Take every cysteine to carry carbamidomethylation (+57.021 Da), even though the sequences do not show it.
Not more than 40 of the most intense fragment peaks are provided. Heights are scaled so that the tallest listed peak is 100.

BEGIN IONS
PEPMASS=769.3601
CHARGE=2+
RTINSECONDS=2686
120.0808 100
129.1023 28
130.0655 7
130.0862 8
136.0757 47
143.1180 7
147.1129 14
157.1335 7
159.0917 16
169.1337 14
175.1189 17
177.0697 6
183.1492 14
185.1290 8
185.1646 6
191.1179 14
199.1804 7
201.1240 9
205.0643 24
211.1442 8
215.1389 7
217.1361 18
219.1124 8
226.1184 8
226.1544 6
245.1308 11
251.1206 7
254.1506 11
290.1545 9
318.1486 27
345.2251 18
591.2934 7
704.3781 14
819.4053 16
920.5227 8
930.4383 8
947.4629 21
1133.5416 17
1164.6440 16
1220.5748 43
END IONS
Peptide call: M[+15.9949]GISWQDLMDLGR - high
Mods: oxidation on M1
Calculated monoisotopic mass: 1536.7065 Da
Precursor error: -0.5 ppm
Neutral mass: 1536.706 Da
Annotated peaks:
159.0917: immonium W
175.1189: y_1+
177.0697: a_2+
205.0643: b_2+
254.1506: b_3-CH4SO+
290.1545: a_3+
318.1486: b_3+
345.2251: y_3+
591.2934: y_5+
704.3781: y_6+
819.4053: y_7+
930.4383: y_8-NH3+
947.4629: y_8+
1133.5416: y_9+
1220.5748: y_10+

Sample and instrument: Cleaved with trypsin. Instrument: Q Exactive HF, HCD.